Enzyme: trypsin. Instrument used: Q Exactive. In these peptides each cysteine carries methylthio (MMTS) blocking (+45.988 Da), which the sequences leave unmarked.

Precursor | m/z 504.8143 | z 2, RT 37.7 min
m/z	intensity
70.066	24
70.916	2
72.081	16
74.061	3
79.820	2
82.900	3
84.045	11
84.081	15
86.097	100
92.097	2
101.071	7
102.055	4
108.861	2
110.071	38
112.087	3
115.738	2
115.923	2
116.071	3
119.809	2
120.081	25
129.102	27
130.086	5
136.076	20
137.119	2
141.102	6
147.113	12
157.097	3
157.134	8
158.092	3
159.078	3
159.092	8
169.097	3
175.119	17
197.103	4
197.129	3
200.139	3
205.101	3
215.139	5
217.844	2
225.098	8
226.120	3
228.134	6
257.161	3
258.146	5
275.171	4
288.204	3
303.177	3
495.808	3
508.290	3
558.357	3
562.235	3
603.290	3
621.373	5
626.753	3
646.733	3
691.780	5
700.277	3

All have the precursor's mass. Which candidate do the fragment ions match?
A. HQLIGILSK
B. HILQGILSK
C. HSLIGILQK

C, peptide HSLIGILQK. Matches (b and y ions) = 1 for A, 1 for B and 6 for C.

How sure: 99%
What each peak is: imm(Q-NH3) = 84.045; imm(K-NH3) = 84.081; imm(L/I) = 86.097; imm(Q) = 101.071; imm(H) = 110.071; y1-H2O = 129.102; y1-NH3 = 130.086; y1 = 147.113; a2 = 197.103; b2 = 225.098; y2-H2O = 257.161; y2-NH3 = 258.146; y2 = 275.171; prec-H2O++ = 495.808; b5 = 508.290; y5 = 558.357; b6 = 621.373